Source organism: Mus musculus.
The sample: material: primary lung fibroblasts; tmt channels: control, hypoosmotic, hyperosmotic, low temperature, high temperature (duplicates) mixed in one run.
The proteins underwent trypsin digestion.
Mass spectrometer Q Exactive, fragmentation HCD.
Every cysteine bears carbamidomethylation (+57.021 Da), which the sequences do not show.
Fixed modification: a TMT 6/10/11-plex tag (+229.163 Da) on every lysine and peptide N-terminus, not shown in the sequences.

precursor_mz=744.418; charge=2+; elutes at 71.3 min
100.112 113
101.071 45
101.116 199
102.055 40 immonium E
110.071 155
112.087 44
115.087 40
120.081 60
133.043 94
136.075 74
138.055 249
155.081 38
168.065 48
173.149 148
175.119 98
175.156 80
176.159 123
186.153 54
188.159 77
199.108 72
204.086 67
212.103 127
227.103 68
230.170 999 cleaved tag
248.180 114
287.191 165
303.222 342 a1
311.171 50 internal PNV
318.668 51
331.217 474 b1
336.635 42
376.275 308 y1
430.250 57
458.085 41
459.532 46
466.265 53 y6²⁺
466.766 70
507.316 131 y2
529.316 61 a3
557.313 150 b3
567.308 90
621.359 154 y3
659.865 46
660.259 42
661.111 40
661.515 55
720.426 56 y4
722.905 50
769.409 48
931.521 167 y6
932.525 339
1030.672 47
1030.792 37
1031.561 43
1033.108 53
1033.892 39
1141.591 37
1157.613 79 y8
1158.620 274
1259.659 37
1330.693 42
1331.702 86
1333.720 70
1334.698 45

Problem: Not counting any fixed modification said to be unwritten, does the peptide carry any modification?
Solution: Modifications to report: none.

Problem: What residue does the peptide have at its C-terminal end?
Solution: Lysine [K].

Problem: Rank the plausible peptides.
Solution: TPEPNVNMK (0.99)

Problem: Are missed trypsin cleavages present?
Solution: None.

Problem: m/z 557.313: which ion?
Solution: It is b3 at m/z 557.313: the first 3 residues (TPE), charge 1+.

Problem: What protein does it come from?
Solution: Elongator complex protein 4 (Elp4, Q9ER73), residues 149 to 157.

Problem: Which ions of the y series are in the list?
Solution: y1, y2, y3, y4, y6 and y8.